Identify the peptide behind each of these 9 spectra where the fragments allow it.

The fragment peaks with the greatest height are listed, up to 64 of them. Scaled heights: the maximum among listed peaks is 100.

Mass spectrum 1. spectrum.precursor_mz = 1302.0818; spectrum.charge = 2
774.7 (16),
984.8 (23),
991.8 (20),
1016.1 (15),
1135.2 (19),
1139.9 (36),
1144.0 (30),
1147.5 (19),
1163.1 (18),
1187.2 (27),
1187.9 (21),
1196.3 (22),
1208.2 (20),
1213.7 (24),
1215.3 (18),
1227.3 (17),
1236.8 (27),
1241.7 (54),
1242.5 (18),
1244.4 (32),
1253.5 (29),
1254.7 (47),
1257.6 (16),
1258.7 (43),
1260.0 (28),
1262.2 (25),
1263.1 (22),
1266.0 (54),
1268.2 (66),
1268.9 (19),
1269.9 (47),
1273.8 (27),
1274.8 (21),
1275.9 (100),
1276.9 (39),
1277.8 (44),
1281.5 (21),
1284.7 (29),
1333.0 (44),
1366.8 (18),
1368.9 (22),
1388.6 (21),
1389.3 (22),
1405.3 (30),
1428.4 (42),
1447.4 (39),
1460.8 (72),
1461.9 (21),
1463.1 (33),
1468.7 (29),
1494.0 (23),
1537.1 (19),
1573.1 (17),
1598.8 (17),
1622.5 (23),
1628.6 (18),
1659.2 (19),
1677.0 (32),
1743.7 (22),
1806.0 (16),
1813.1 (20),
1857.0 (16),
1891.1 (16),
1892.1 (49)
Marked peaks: 774.7 = y8, 1147.5 = y11 +DEE, 1275.9 = y12 +Q, 1460.8 = y14 +GQ, 1891.1 = y18, 1144.0 = b11, 1813.1 = b17-17, 1276.9 = y12 isotope, 1461.9 = y14 isotope
Likeliest peptide: VNGENAQSQSQGQQDEEEDGGVLGK
Confidence: uncertain

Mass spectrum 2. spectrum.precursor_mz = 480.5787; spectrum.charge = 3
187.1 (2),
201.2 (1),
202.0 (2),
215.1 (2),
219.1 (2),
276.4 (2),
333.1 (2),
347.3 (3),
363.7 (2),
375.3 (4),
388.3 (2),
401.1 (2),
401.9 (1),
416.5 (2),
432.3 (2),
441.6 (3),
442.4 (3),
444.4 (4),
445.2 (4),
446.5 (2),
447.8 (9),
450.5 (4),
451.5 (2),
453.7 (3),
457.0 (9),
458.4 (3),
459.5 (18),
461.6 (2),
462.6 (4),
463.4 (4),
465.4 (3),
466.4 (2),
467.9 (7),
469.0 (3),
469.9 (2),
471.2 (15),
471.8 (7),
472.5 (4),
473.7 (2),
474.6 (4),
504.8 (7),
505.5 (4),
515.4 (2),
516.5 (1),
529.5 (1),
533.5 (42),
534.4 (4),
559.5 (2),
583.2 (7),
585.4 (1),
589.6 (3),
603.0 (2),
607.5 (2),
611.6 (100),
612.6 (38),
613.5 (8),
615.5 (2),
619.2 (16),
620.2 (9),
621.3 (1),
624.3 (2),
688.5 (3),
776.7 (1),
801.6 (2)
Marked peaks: 504.8 = y9^2, 533.5 = y10^2 +G, 611.6 = y12^2 +GV, 457.0 = y13^3 +M(ox), 375.3 = b4, 432.3 = b5 +G, 471.2 = b6-18
Likeliest peptide: AM(ox)GVGGPQHFGLPR
Confidence: secure

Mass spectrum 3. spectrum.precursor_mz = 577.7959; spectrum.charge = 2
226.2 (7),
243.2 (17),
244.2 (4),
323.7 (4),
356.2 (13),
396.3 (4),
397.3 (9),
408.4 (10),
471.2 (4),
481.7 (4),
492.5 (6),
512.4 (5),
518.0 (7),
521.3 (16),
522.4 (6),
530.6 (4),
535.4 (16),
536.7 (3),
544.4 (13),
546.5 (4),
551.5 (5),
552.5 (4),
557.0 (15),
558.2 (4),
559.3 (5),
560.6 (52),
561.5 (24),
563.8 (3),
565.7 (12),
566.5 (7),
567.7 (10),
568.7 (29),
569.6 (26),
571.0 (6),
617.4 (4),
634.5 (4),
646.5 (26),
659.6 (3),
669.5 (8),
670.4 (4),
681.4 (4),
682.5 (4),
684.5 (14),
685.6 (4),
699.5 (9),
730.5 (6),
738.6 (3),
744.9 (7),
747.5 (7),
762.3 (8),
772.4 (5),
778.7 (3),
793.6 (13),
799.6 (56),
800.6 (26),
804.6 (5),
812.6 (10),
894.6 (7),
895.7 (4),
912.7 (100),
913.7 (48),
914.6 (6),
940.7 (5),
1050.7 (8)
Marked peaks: 408.4 = y3 +FNK, 684.5 = y5 +YL, 799.6 = y6 +D, 912.7 = y7 +I, 243.2 = b2 +NQ, 356.2 = b3 +I, 471.2 = b4 +D, 634.5 = b5 +Y, 747.5 = b6 +L, 226.2 = b2-17, 617.4 = b5-17, 730.5 = b6-17, 521.3 = y4 or y8^2, 568.7 = parent-18^2, 685.6 = y5 isotope, 800.6 = y6 isotope, 913.7 = y7 isotope
Likeliest peptide: NQIDYLFNK
Confidence: secure

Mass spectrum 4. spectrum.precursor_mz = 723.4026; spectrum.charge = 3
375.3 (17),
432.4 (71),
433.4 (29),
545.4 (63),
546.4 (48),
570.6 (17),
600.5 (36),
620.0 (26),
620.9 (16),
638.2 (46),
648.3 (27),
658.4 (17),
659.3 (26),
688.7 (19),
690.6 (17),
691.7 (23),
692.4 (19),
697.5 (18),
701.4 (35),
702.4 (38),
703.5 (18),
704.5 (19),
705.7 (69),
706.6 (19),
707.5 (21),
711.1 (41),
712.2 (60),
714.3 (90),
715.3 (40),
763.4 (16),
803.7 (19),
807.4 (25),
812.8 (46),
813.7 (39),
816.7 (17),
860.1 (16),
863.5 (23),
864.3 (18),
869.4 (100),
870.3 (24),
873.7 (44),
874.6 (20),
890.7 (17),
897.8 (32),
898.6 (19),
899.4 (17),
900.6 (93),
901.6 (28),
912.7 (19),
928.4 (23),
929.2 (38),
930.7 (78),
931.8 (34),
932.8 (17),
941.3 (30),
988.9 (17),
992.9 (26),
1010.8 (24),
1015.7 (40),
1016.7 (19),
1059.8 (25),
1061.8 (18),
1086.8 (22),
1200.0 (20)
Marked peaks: 375.3 = y3 +SIR, 432.4 = y4 +G, 545.4 = y5 +I, 701.4 = y7 +GV, 816.7 = y8 +D, 873.7 = y9 +G, 930.7 = y10 +G, 1059.8 = y11 +E, 1010.8 = b10, 620.0 = b12^2 +VE, 648.3 = b13^2 +G, 763.4 = b16^2 +GDG, 812.8 = b17^2 +V, 869.4 = b18^2 +I, 897.8 = b19^2 +G, 941.3 = b20^2 +S, 803.7 = b17-18^2, 860.1 = b18-18^2, 874.6 = y9 isotope, 931.8 = y10 isotope
Likeliest peptide: AVKPVVTSVEVEGGDGVIGSIR
Confidence: secure

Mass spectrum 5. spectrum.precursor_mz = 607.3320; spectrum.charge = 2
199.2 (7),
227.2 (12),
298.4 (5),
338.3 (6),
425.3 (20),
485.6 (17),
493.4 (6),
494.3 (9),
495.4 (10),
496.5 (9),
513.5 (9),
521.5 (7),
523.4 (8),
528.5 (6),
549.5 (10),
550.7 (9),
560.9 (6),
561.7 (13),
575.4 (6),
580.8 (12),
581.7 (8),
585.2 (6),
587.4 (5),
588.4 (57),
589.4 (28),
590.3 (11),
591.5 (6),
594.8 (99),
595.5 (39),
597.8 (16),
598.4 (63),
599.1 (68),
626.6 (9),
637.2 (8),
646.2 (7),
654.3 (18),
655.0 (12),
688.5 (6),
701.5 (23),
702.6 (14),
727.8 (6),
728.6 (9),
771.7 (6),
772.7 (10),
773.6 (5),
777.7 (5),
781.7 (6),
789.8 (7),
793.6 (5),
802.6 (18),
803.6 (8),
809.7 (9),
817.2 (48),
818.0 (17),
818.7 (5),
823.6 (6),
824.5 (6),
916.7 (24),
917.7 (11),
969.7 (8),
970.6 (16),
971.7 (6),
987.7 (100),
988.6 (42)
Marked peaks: 338.3 = y2 +YR, 425.3 = y3 +S, 588.4 = y4 +Y, 701.5 = y5 +L, 802.6 = y6 +T, 916.7 = y7 +N, 987.7 = y8 +A, 494.3 = y8^2, 227.2 = b2 +LL, 298.4 = b3 +A, 513.5 = b5 +NT, 626.6 = b6 +L, 969.7 = y8-18, 970.6 = y8-17, 495.4 = b5-18, 771.7 = b7-18, 772.7 = b7-17, 598.4 = parent-18^2, 589.4 = y4 isotope, 773.6 = b7-17 isotope, 803.6 = y6 isotope, 917.7 = y7 isotope, 971.7 = y8-17 isotope, 988.6 = y8 isotope
Likeliest peptide: LLANTLYSYR
Confidence: secure

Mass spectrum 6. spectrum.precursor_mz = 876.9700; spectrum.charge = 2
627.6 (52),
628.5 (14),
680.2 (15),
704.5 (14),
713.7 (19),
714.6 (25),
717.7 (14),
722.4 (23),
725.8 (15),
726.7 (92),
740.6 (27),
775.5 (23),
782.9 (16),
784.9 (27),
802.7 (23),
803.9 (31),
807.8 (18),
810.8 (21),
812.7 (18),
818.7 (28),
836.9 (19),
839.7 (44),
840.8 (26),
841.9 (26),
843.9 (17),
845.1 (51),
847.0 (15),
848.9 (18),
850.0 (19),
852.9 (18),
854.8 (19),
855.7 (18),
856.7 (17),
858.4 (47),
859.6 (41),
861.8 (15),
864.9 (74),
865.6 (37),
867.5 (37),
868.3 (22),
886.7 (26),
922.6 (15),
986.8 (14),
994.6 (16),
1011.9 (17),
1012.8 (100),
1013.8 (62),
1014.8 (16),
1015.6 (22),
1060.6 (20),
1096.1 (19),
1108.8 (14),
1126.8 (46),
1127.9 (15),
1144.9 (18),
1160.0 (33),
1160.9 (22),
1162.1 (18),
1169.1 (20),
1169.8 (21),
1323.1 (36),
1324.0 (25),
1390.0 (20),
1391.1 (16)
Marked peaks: 627.6 = y5, 726.7 = y6 +V, 854.8 = y7 +Q, 1126.8 = y10 +GNT, 1108.8 = b11-18 or y10-18, 867.5 = parent-18^2, 628.5 = y5 isotope, 1127.9 = y10 isotope
Likeliest peptide: MGLPVEGNTQVPIIER
Confidence: probable

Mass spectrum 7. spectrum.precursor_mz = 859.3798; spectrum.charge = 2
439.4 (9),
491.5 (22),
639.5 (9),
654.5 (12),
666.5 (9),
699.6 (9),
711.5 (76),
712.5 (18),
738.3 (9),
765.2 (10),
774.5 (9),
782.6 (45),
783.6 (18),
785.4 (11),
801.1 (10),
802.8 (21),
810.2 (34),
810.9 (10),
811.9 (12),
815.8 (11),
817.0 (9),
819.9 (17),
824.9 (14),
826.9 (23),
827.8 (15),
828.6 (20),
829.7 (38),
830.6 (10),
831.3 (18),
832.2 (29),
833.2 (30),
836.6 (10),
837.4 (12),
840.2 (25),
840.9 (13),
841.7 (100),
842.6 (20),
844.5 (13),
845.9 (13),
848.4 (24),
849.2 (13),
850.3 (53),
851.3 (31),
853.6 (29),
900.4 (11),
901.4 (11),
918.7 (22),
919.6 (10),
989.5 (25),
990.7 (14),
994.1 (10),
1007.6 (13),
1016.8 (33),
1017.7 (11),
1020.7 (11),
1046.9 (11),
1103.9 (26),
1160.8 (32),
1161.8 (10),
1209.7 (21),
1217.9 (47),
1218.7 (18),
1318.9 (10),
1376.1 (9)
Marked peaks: 491.5 = y4, 654.5 = y5 +Y, 711.5 = y6 +G, 782.6 = y7 +A, 853.6 = y8 +A, 1016.8 = y9 +Y, 1103.9 = y10 +S, 1160.8 = y11 +G, 1217.9 = y12 +G, 1318.9 = y13 +T, 802.8 = y18^2, 831.3 = y19^2 +G, 1007.6 = b14, 836.6 = y8-17, 918.7 = b13-18, 1209.7 = b16-18, 850.3 = parent-18^2, 712.5 = y6 isotope, 783.6 = y7 isotope, 919.6 = b13-18 isotope, 1017.7 = y9 isotope, 1161.8 = y11 isotope, 1218.7 = y12 isotope
Likeliest peptide: GGGGGGGTGGSYAAGYQSTR
Confidence: secure

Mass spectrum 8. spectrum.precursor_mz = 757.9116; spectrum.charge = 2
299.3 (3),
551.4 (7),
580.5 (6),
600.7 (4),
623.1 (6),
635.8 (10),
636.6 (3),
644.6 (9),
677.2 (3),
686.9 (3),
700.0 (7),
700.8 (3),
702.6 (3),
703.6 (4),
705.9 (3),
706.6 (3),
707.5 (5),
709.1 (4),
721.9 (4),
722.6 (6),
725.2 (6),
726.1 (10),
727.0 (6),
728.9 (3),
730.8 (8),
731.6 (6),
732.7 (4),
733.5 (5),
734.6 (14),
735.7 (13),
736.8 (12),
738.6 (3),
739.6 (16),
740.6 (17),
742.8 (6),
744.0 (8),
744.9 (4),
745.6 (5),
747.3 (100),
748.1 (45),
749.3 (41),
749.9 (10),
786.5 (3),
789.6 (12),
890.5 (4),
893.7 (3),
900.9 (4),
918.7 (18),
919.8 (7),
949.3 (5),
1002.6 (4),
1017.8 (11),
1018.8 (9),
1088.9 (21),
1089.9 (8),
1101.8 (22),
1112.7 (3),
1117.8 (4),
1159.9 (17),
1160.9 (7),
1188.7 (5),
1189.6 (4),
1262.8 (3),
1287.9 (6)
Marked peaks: 702.6 = y6, 789.6 = y7 +S, 918.7 = y8 +E, 1017.8 = y9 +V, 1088.9 = y10 +A, 1159.9 = y11 +A, 1287.9 = y12 +Q, 644.6 = y12^2, 1112.7 = b11, 919.8 = y8 isotope, 1018.8 = y9 isotope, 1089.9 = y10 isotope, 1160.9 = y11 isotope
Likeliest peptide: NLQAAVESAEVQKK
Confidence: secure

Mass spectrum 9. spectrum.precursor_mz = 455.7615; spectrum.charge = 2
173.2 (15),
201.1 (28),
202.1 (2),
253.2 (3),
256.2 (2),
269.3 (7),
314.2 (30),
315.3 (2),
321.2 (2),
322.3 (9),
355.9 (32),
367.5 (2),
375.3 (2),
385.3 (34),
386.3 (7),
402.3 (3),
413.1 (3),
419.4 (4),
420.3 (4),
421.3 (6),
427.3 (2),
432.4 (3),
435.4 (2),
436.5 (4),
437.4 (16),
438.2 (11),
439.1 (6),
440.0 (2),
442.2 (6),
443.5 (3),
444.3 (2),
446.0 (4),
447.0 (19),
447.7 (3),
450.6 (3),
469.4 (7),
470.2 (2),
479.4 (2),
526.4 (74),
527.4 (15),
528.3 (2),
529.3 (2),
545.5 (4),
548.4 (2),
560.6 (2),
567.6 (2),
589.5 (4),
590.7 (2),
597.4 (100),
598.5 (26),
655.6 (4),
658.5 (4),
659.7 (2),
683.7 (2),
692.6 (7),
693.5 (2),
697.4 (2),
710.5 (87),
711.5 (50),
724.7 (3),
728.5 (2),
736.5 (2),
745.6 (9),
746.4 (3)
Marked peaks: 322.3 = y2 +FR, 469.4 = y3 +F, 526.4 = y4 +G, 597.4 = y5 +A, 710.5 = y6 +I, 355.9 = y6^2, 201.1 = b2 +SL, 314.2 = b3 +I, 385.3 = b4 +A, 589.5 = b6 +GF, 736.5 = b7 +F, 173.2 = a2, 447.0 = parent-18^2, 386.3 = b4 isotope, 470.2 = y3 isotope, 527.4 = y4 isotope, 590.7 = b6 isotope, 598.5 = y5 isotope, 711.5 = y6 isotope
Likeliest peptide: SLIAGFFR
Confidence: secure

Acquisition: Sample organism: Selaginella moellendorffii. Cleavage enzyme: trypsin. Mass spectrometer: Orbitrap Fusion Lumos. Fragments were measured at unit resolution, so match them within 0.5 m/z.